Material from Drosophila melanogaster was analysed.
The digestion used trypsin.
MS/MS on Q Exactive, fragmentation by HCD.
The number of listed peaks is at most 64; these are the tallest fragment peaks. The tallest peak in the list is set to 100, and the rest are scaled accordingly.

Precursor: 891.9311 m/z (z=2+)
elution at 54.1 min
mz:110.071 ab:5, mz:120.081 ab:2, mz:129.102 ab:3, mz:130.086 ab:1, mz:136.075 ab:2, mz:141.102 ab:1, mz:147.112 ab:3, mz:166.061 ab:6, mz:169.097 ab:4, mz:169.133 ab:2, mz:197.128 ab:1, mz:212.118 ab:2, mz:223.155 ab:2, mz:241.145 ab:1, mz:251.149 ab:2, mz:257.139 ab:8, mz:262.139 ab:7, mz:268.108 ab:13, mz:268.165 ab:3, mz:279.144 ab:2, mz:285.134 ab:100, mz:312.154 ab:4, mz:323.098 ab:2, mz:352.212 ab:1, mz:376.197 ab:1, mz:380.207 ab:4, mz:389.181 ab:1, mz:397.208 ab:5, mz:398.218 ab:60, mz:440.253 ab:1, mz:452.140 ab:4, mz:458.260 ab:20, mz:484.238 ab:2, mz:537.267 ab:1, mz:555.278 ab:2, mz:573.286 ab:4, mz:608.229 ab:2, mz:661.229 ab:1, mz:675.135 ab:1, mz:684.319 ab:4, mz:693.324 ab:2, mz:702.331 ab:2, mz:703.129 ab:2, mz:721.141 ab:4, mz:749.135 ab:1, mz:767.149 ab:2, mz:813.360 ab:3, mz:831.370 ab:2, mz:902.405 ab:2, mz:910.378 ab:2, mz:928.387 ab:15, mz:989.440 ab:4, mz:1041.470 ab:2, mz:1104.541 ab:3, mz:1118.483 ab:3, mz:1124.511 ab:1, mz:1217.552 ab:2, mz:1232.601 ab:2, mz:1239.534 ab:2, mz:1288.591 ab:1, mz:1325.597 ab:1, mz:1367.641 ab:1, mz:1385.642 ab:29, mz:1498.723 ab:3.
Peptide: FHIPAVESAEEDPVDK 0.99
Chemical formula: C79H119N19O28
Calculated mass: 1781.8472 Da
Intensity explained: 80%
Cleavages seen: 13 of 15
Source protein: FACT complex subunit Ssrp1 (Ssrp, Q05344)
Position in protein: 165-180
Organism: Drosophila melanogaster
Stretches of unproven order: F1-H2, P13-V14
Peak annotations: 110.071 = imm(H), 120.081 = imm(F), 129.102 = y1-H2O, 130.086 = y1-NH3, 141.102 = internal-PA-CO, 147.112 = y1, 169.097 = internal-PA, 169.133 = internal-PV-CO, 197.128 = internal-PV, 223.155 = internal-HI-CO, 251.149 = internal-HI, 257.139 = a2, 262.139 = y2, 268.165 = internal-PAV, 285.134 = b2, 312.154 = internal-DPV, 380.207 = b3-H2O, 397.208 = internal-PAVE, 398.218 = b3, 440.253 = y4-H2O, 458.260 = y4, 484.238 = internal-PAVES, 555.278 = y5-H2O, 573.286 = y5, 684.319 = y6-H2O, 693.324 = y13 2+, 702.331 = y6, 813.360 = y7-H2O, 831.370 = y7, 902.405 = y8, 989.440 = y9, 1118.483 = y10, 1217.552 = y11, 1288.591 = y12, 1325.597 = b12, 1367.641 = y13-H2O, 1385.642 = y13, 1498.723 = y14